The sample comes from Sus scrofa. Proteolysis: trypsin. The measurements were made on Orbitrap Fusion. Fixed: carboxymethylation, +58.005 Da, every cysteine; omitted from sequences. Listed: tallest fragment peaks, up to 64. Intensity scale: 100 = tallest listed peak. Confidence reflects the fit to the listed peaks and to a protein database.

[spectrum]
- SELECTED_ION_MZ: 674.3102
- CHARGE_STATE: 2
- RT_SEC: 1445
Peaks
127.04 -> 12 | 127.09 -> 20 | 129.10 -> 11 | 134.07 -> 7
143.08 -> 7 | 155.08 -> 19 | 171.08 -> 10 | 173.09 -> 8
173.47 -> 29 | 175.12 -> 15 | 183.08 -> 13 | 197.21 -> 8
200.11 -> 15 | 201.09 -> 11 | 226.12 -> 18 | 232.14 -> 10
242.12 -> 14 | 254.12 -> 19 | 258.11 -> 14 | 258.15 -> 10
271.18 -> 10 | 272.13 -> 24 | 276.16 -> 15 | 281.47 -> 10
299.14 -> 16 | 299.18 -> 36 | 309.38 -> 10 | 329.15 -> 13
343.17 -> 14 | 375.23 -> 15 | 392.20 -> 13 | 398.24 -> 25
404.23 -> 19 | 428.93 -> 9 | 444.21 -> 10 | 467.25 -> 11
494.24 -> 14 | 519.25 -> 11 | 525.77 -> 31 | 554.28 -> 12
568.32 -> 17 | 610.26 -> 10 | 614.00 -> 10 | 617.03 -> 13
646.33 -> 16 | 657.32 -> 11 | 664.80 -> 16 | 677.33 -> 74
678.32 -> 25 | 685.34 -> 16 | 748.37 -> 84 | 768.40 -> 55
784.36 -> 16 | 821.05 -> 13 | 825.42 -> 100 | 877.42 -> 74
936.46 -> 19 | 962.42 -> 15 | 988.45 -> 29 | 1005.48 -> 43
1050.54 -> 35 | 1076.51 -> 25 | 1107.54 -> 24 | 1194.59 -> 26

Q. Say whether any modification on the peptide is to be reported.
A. No modifications to list.

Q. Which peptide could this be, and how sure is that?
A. EAAAQEAGTDTAGR
Est. probability: 99%

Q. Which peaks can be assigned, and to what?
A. 748.37 (y8); 877.42 (y9); 677.33 (y7); 1005.48 (y10); 988.45 (y10-NH3); 1076.51 (y11); 272.13 (b3); 254.12 (b3-H2O); 404.23 (y4); 175.12 (y1); 343.17 (b4); 258.11 (internal EAG); 494.24 (y10-H2O++); 183.08 (b2-H2O); 329.15 (internal AQE); 519.25 (y5); 201.09 (b2); 232.14 (y2); 173.09 (a2)

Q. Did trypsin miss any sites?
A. No missed sites.

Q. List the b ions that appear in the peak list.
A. b2, b3 and b4.